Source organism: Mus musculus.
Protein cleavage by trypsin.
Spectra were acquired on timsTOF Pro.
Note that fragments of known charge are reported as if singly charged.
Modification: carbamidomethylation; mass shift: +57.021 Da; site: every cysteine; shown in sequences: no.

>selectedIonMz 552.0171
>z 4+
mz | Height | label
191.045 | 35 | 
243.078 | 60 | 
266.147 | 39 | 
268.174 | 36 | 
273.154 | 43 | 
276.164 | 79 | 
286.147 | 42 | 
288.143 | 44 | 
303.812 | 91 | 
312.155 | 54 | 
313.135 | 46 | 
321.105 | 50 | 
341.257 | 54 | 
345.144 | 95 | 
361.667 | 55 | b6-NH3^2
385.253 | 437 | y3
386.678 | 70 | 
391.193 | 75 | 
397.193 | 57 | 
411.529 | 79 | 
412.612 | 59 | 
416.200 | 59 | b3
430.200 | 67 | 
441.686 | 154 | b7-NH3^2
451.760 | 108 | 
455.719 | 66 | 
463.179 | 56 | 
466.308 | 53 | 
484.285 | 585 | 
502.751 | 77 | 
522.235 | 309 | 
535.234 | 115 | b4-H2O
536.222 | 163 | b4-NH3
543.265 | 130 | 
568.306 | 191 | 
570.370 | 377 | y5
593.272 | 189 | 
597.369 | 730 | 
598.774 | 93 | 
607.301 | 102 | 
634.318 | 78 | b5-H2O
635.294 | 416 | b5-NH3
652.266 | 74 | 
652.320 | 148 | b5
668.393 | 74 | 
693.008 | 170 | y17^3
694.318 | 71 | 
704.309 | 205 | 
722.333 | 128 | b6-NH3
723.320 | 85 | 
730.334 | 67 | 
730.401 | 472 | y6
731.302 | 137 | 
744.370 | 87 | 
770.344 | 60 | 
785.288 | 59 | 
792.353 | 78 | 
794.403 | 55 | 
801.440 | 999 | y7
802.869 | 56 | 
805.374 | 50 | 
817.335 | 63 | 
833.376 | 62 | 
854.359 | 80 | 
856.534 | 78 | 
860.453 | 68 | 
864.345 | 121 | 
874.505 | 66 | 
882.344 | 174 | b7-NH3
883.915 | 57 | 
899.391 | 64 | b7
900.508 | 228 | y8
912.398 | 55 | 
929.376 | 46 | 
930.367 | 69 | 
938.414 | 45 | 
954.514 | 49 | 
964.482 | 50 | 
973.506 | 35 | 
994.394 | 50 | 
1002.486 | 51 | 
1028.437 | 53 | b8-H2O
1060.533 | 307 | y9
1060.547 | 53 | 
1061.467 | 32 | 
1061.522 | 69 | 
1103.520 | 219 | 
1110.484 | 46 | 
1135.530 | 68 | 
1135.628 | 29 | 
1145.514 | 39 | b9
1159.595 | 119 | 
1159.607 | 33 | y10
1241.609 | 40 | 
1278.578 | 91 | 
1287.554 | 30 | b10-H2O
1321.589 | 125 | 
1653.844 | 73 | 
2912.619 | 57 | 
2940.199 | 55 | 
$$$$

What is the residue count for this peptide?
18 amino acid residues.

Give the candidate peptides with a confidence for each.
QTWHVSCFVCVACGKPIR
How sure: very strong
Could also be: n/a

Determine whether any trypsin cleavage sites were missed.
Zero.

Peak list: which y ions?
y3, y5, y6, y7, y8, y9, y10 and y17.